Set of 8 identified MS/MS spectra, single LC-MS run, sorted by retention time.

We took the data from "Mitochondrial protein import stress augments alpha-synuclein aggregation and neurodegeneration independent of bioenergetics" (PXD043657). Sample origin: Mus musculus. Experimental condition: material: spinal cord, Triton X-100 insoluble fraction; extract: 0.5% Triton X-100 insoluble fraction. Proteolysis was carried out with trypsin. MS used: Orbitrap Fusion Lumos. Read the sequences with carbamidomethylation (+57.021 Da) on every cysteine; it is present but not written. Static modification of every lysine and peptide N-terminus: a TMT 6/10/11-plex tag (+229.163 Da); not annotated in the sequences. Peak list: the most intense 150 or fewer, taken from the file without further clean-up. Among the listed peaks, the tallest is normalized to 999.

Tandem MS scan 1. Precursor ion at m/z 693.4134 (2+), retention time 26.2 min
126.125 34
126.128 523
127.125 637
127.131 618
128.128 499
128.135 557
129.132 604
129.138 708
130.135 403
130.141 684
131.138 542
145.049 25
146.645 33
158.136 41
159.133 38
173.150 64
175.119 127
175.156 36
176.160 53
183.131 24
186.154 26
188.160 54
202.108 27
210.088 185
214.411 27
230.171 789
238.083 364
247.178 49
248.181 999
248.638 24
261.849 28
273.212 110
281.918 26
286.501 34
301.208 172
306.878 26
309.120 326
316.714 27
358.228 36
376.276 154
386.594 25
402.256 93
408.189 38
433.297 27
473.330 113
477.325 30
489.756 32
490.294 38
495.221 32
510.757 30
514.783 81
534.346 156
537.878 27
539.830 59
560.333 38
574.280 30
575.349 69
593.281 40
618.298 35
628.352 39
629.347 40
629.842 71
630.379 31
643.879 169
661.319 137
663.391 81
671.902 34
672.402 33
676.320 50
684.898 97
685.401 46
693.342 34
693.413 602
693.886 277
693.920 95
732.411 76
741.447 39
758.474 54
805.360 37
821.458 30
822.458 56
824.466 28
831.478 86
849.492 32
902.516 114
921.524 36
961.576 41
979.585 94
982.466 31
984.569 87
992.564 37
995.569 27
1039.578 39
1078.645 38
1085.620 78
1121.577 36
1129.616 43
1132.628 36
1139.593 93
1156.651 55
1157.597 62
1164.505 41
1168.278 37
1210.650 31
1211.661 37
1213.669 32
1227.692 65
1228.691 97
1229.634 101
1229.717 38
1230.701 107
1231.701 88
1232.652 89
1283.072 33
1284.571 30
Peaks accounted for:
mz,ion
126.13,tag reporter
126.13,tag reporter
127.13,tag reporter
127.13,tag reporter
128.13,tag reporter
128.14,tag reporter
129.13,tag reporter
129.14,tag reporter
130.14,tag reporter
130.14,tag reporter
131.14,tag reporter
230.17,tag ion
273.21,a1
301.21,b1
376.28,y1
402.26,b2
473.33,y2
628.35,b4
684.90,precursor-17^2
685.40,precursor-17^2 isotope
693.41,precursor^2
693.92,precursor^2 isotope
741.45,y4-17
758.47,y4
984.57,y6
1085.62,y7
Suggested sequence: ATPEERPK, 0.90
Intensity explained: 57%
Order taken from the database: P3-E4, E5-R6

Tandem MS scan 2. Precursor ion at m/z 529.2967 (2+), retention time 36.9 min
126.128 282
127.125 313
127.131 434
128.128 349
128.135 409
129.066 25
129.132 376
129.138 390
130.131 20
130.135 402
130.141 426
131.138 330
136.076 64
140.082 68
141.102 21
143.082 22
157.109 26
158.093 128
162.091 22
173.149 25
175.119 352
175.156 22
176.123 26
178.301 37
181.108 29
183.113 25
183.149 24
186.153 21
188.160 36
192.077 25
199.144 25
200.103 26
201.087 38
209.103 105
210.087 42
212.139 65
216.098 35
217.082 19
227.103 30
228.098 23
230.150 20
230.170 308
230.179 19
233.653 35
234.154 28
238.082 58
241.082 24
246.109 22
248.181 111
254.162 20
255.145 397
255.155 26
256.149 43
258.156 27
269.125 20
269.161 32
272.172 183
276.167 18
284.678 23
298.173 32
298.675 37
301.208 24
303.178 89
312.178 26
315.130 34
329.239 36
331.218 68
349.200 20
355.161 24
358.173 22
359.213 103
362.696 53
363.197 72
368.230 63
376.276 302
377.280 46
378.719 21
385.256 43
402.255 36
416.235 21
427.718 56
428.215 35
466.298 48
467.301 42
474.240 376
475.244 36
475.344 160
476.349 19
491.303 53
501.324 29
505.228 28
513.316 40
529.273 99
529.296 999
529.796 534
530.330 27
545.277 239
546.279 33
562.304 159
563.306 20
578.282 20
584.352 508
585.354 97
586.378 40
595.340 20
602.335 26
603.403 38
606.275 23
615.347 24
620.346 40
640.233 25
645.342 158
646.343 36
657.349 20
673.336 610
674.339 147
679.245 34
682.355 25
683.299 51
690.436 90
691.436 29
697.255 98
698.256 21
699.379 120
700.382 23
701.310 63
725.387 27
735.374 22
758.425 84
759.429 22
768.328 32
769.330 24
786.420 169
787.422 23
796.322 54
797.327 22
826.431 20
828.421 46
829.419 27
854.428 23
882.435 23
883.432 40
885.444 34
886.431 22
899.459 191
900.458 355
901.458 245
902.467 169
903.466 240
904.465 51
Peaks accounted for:
mz,ion
126.13,tag reporter
127.13,tag reporter
127.13,tag reporter
128.13,tag reporter
128.14,tag reporter
129.13,tag reporter
129.14,tag reporter
130.13,tag reporter
130.14,tag reporter
130.14,tag reporter
131.14,tag reporter
157.11,y1-18
158.09,y1-17
175.12,y1
176.12,y1 isotope
200.10,AQ internal
230.17,tag ion
254.16,y2-18
255.15,y2-17
256.15,y2-17 isotope
272.17,y2
315.13,DAQ internal
331.22,a1
359.21,b1
368.23,y3-17
385.26,y3
428.22,DAQL internal
474.24,b2
475.24,b2 isotope
513.32,y4
529.30,precursor^2
529.80,precursor^2 isotope
545.28,b3
546.28,b3 isotope
584.35,y5
585.35,y5 isotope
645.34,a4
646.34,a4 isotope
673.34,b4
674.34,b4 isotope
682.36,y6-17
699.38,y6
700.38,y6 isotope
758.43,a5
759.43,a5 isotope
786.42,b5
787.42,b5 isotope
Suggested sequence: EDAQLPR, 0.99
Intensity explained: 65%
From protein: Stromal membrane-associated protein 2 (Smap2, Q7TN29)
Location: 168-174
Order taken from the database: none

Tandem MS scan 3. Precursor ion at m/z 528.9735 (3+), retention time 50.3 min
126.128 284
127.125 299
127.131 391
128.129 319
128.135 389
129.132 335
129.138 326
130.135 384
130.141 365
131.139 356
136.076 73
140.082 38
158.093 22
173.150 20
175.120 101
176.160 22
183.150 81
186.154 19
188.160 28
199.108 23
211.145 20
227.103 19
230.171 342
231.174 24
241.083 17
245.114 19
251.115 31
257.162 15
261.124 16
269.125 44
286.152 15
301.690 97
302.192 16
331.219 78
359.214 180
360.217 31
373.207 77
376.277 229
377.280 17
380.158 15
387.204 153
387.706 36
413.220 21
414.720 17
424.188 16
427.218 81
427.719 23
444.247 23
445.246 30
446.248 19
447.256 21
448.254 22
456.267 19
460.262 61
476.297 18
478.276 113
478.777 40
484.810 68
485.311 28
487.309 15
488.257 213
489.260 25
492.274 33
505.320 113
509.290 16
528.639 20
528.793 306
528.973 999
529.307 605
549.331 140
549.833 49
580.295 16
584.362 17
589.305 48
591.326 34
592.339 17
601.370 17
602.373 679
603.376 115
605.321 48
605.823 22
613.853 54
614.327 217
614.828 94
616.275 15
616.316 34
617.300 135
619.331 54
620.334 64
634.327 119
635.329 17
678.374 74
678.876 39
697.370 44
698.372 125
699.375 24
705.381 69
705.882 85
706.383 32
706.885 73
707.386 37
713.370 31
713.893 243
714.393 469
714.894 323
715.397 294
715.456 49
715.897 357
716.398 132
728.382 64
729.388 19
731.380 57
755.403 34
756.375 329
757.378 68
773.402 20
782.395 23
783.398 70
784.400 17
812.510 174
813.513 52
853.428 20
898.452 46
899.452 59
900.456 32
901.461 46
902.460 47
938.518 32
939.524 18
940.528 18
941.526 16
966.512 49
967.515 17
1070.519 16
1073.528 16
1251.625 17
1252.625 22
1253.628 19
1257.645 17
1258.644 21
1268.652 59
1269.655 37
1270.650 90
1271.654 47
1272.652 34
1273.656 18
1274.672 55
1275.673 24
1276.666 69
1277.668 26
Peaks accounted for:
mz,ion
126.13,tag reporter
127.13,tag reporter
127.13,tag reporter
128.13,tag reporter
128.14,tag reporter
129.13,tag reporter
129.14,tag reporter
130.14,tag reporter
130.14,tag reporter
131.14,tag reporter
183.15,PL-28 internal
199.11,PE-28 internal
211.15,PL internal
227.10,PE internal
230.17,tag ion
231.17,tag ion isotope
286.15,ER internal
301.69,y3^2
302.19,y3^2 isotope
331.22,a1
359.21,b1
360.22,b1 isotope
376.28,y1
377.28,y1 isotope
387.20,b4^2
387.71,b4^2 isotope
427.22,b5-17^2
427.72,b5-17^2 isotope
460.26,a2
476.30,y6-17^2
484.81,y6^2
485.31,y6^2 isotope
487.31,y2-18
488.26,b2
489.26,b2 isotope
492.27,b6^2
505.32,y2
528.97,precursor^3
529.31,precursor^3 isotope
549.33,y7^2
549.83,y7^2 isotope
584.36,y3-18
589.31,a3
602.37,y3
603.38,y3 isotope
605.32,b8^2
605.82,b8^2 isotope
613.85,y8^2
617.30,b3
715.46,y4
756.38,b4-17
757.38,b4-17 isotope
773.40,b4
812.51,y5
813.51,y5 isotope
853.43,b5-17
966.51,b6-17
967.52,b6-17 isotope
Suggested sequence: EEERPLPEK, 0.99
Intensity explained: 62%
From protein: Potassium voltage-gated channel subfamily A member 1 (Kcna1, P16388)
Location: 139-147
Order taken from the database: none

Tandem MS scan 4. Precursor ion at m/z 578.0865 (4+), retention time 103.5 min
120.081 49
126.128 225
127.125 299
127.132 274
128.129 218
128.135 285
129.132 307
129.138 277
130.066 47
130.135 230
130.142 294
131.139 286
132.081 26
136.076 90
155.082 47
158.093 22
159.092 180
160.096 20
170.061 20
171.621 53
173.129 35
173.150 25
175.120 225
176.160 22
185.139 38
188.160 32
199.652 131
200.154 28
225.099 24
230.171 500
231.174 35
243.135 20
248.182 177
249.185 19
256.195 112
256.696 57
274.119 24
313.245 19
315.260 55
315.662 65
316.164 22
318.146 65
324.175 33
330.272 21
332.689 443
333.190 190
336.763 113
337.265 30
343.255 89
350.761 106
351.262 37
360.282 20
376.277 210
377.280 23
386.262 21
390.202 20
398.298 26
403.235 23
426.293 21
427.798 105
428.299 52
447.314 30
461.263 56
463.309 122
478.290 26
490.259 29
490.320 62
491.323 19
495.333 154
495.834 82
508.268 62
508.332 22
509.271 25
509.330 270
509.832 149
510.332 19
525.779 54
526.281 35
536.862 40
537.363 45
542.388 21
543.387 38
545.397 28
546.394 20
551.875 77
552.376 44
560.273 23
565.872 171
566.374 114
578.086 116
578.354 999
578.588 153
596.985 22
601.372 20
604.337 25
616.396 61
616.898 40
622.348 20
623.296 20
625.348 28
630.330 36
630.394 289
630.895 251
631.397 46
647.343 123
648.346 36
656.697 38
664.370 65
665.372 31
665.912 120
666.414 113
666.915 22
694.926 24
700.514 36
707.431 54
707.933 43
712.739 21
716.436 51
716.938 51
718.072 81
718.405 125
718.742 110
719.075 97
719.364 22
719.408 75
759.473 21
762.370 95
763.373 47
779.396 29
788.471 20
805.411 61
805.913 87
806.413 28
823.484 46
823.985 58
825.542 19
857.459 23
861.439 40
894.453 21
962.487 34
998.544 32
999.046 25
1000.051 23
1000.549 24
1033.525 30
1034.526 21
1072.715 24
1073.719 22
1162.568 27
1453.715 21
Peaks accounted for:
mz,ion
120.08,immonium F
126.13,tag reporter
127.13,tag reporter
127.13,tag reporter
128.13,tag reporter
128.14,tag reporter
129.13,tag reporter
129.14,tag reporter
130.14,tag reporter
130.14,tag reporter
131.14,tag reporter
136.08,immonium Y
155.08,PG internal
158.09,y1-17
159.09,immonium W
160.10,immonium W isotope
175.12,y1
230.17,tag ion
231.17,tag ion isotope
243.14,LE internal
315.26,a1
318.15,PGY internal
324.18,y4-17^2
332.69,y4^2
333.19,y4^2 isotope
343.26,b1
350.76,b2^2
351.26,b2^2 isotope
390.20,y5^2
427.80,b4^2
428.30,b4^2 isotope
461.26,y3-17
478.29,y3
490.26,y7^2
509.33,b5^2
509.83,b5^2 isotope
510.33,b5^2 2nd isotope
525.78,y8^2
526.28,y8^2 isotope
560.27,PGYLE internal
565.87,b6^2
566.37,b6^2 isotope
578.09,precursor^4
630.39,b7^2
630.90,b7^2 isotope
631.40,b7^2 2nd isotope
647.34,y4-17
648.35,y4-17 isotope
664.37,y4
665.37,y4 isotope
665.91,b8^2
666.41,b8^2 isotope
666.92,b8^2 2nd isotope
700.51,b2
707.43,b9-18^2
707.93,b9-18^2 isotope
716.44,b9^2
716.94,b9^2 isotope
719.36,y11-18^2
762.37,y5-17
763.37,y5-17 isotope
779.40,y5
805.41,y13^2
805.91,y13^2 isotope
806.41,y13^2 2nd isotope
823.48,b11^2
823.99,b11^2 isotope
861.44,y6-17
962.49,y7-17
1033.53,y8-17
1034.53,y8-17 isotope
1162.57,y9-17
Suggested sequence: LKPGYLEATVDWFRR, 0.99
Intensity explained: 64%
From protein: Inorganic pyrophosphatase (Ppa1, Q9D819)
Location: 178-192
Order taken from the database: P3-G4, F13-R14

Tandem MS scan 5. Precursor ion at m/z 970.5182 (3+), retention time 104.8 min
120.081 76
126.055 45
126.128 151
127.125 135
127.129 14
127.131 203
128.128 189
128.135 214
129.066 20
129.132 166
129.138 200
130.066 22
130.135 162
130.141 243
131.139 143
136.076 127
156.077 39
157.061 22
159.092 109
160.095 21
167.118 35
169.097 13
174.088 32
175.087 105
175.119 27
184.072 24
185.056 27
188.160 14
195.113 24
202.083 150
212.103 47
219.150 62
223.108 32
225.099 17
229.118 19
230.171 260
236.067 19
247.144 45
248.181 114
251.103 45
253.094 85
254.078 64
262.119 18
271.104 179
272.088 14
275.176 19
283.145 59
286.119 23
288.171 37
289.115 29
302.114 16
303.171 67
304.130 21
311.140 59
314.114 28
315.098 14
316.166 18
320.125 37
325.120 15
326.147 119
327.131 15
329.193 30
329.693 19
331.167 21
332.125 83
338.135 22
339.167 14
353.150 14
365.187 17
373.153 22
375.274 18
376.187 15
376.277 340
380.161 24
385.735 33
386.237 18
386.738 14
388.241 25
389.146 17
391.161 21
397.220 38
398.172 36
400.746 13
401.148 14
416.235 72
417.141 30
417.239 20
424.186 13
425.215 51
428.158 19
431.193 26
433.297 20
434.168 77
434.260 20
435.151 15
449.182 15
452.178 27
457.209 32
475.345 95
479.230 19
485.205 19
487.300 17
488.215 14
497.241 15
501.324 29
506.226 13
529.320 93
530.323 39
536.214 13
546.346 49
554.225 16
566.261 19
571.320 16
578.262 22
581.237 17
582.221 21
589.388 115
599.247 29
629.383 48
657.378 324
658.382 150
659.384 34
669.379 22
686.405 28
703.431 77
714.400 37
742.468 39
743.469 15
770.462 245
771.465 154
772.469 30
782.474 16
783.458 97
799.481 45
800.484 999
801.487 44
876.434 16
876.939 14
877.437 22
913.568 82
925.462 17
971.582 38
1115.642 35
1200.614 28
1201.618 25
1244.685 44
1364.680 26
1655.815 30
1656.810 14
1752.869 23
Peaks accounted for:
mz,ion
126.13,tag reporter
127.13,tag reporter
127.13,tag reporter
127.13,tag reporter
128.13,tag reporter
128.14,tag reporter
129.13,tag reporter
129.14,tag reporter
130.14,tag reporter
130.14,tag reporter
131.14,tag reporter
136.08,immonium Y
159.09,immonium W
160.10,immonium W isotope
175.12,y1
230.17,tag ion
388.24,a2
416.24,b2
417.24,b2 isotope
487.30,y4
501.32,a3
529.32,b3
530.32,b3 isotope
629.38,a4
657.38,b4
658.38,b4 isotope
659.38,b4 2nd isotope
742.47,a5
743.47,a5 isotope
770.46,b5
771.47,b5 isotope
772.47,b5 2nd isotope
876.43,y16^2
876.94,y16^2 isotope
877.44,y16^2 2nd isotope
1200.61,y11
1201.62,y11 isotope
Suggested sequence: GELQLPPPPPPGHYGAWAAQELQAR, 0.90
Intensity explained: 42%
From protein: Splicing factor 3B subunit 2 (Sf3b2, Q3UJB0)
Location: 11-35
Order taken from the database: G1-E2, P10-Y14, G15-E21, L22-A24

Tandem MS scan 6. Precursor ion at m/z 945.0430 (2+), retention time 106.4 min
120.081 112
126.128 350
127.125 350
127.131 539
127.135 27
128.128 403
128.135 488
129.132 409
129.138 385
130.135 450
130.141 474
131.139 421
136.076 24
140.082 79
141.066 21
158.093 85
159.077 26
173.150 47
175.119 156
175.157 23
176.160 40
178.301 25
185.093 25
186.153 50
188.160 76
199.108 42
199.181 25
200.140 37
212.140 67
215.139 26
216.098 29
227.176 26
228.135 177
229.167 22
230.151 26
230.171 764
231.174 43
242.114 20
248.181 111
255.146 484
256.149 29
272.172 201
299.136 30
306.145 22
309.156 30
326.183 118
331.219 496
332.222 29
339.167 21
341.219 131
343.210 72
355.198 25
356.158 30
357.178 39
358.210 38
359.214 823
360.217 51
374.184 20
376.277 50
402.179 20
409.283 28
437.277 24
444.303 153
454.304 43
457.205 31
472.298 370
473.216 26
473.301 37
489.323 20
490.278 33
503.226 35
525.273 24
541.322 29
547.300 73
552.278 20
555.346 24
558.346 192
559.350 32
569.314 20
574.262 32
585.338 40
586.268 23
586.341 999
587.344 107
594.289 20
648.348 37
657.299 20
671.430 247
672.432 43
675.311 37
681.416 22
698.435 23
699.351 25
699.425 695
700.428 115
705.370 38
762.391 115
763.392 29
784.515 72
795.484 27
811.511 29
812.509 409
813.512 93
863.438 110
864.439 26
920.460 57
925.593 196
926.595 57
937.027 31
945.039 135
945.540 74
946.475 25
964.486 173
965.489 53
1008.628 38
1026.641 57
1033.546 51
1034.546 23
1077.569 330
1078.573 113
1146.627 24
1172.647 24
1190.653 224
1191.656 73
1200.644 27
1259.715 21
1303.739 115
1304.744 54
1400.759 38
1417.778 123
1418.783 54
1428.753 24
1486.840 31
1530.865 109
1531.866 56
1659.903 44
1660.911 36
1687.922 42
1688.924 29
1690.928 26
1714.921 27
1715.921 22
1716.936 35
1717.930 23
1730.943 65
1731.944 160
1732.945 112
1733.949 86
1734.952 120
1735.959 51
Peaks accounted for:
mz,ion
120.08,immonium F
126.13,tag reporter
127.13,tag reporter
127.13,tag reporter
127.14,tag reporter
128.13,tag reporter
128.14,tag reporter
129.13,tag reporter
129.14,tag reporter
130.14,tag reporter
130.14,tag reporter
131.14,tag reporter
141.07,TG-18 internal
158.09,y1-17
159.08,TG internal
175.12,y1
199.18,LI-28 internal
200.14,LN-28 internal
215.14,LT internal
216.10,TGG internal
227.18,LI internal
228.14,LN internal
230.17,tag ion
231.17,tag ion isotope
255.15,y2-17
256.15,y2-17 isotope
272.17,y2
306.15,TGF internal
326.18,y3-17
331.22,a1
332.22,a1 isotope
341.22,LNL internal
343.21,y3
359.21,b1
360.22,b1 isotope
444.30,a2
454.30,LNLI internal
472.30,b2
473.30,b2 isotope
490.28,y4
547.30,y5
558.35,a3
559.35,a3 isotope
569.31,b3-17
586.34,b3
587.34,b3 isotope
648.35,y6
671.43,a4
672.43,a4 isotope
681.42,b4-18
699.43,b4
700.43,b4 isotope
705.37,y7
762.39,y8
763.39,y8 isotope
784.52,a5
795.48,b5-17
812.51,b5
813.51,b5 isotope
863.44,y9
864.44,y9 isotope
925.59,b6
926.60,b6 isotope
945.04,precursor^2
945.54,precursor^2 isotope
964.49,y10
965.49,y10 isotope
1008.63,b7-18
1026.64,b7
1077.57,y11
1078.57,y11 isotope
1172.65,y12-18
1190.65,y12
1191.66,y12 isotope
1303.74,y13
1304.74,y13 isotope
1400.76,y14-17
1417.78,y14
1418.78,y14 isotope
1530.87,y15
1531.87,y15 isotope
Suggested sequence: ELNLILTTGGTGFAPR, 0.99
Intensity explained: 84%
From protein: Gephyrin (Gphn, Q8BUV3)
Location: 78-93
Order taken from the database: none

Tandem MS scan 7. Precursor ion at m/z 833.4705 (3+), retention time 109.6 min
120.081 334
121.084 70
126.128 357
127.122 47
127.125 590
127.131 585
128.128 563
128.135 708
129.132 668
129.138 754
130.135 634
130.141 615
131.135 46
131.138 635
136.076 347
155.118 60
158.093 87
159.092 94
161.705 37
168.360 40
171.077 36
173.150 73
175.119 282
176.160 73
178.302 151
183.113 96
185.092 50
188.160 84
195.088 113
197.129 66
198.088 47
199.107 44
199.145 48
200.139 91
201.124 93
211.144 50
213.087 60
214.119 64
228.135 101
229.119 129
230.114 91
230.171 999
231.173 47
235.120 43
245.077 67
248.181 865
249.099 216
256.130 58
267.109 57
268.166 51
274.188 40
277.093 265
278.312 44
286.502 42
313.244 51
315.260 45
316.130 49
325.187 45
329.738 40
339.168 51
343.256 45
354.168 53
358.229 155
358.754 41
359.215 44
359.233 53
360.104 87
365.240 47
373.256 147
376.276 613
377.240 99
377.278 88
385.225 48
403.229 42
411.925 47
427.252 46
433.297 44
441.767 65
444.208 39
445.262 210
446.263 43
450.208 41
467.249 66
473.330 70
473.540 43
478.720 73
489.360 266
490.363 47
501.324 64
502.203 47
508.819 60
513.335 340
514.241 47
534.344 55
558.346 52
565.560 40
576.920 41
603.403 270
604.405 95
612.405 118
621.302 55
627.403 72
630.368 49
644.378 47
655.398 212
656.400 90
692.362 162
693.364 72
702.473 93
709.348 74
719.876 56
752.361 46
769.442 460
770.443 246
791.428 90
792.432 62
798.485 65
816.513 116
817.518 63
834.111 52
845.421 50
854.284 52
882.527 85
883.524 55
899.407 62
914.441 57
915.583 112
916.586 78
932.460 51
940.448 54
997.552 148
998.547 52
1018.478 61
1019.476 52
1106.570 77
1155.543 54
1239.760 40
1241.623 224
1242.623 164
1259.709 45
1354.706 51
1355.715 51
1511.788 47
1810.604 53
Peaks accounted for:
mz,ion
126.13,tag reporter
127.12,tag reporter
127.13,tag reporter
127.13,tag reporter
128.13,tag reporter
128.14,tag reporter
129.13,tag reporter
129.14,tag reporter
130.14,tag reporter
130.14,tag reporter
131.14,tag reporter
131.14,tag reporter
230.17,tag ion
231.17,tag ion isotope
325.19,PIN internal
358.23,b1
359.23,b1 isotope
360.10,DED internal
376.28,y1
377.28,y1 isotope
427.25,b2-18
445.26,b2
446.26,b2 isotope
489.36,y2
490.36,y2 isotope
603.40,y3
604.41,y3 isotope
627.40,a4
655.40,b4
656.40,b4 isotope
702.47,y4
769.44,b5
770.44,b5 isotope
816.51,y5
817.52,y5 isotope
882.53,b6
883.52,b6 isotope
915.58,y6
916.59,y6 isotope
997.55,b7
998.55,b7 isotope
1239.76,y9-18
1241.62,b9
1242.62,b9 isotope
1354.71,b10
1355.72,b10 isotope
Suggested sequence: QSPINIDEDLTQVNVNLK, 0.99
Intensity explained: 58%
From protein: Receptor-type tyrosine-protein phosphatase zeta (Ptprz1, B9EKR1)
Location: 61-78
Order taken from the database: P3-I4, E8-D9, T11-Q12
Likely also present: FWEVISDEHGIDPTGTYHGDSDLQLDR (4+), giving y1 175.12, y3 403.23, y5 644.38, b3 692.36, b4 791.43, y9 1018.48, b7 1106.57, y10 1155.54

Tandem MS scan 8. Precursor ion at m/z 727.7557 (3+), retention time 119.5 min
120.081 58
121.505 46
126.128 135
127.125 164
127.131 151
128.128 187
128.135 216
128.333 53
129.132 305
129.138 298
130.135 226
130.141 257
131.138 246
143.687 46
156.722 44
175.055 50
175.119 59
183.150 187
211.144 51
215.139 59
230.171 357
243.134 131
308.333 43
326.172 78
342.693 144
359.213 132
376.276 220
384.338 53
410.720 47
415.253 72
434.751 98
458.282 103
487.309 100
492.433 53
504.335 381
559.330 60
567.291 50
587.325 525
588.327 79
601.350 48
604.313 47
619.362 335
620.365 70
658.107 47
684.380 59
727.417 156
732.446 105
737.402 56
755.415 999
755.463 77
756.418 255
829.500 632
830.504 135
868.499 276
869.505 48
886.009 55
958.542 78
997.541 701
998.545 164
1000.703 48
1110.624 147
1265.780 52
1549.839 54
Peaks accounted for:
mz,ion
126.13,tag reporter
127.13,tag reporter
127.13,tag reporter
128.13,tag reporter
128.14,tag reporter
129.13,tag reporter
129.14,tag reporter
130.14,tag reporter
130.14,tag reporter
131.14,tag reporter
183.15,PI-28 internal
211.14,PI internal
215.14,LE-28 internal
230.17,tag ion
243.13,LE internal
326.17,VEP internal
359.21,b1
376.28,y1
415.25,y5^2
458.28,b2
487.31,y2-17
504.34,y2
559.33,a3
587.33,b3
588.33,b3 isotope
601.35,y3-18
619.36,y3
620.37,y3 isotope
684.38,b4
727.42,a5
732.45,y4
737.40,b5-18
755.42,b5
756.42,b5 isotope
829.50,y5
830.50,y5 isotope
868.50,b6
869.51,b6 isotope
958.54,y6
997.54,b7
998.55,b7 isotope
1110.62,b8
Suggested sequence: EVEPALELLEPIDQK, 0.99
Intensity explained: 88%
From protein: Rab GDP dissociation inhibitor alpha (Gdi1, P50396)
Location: 365-379
Order taken from the database: none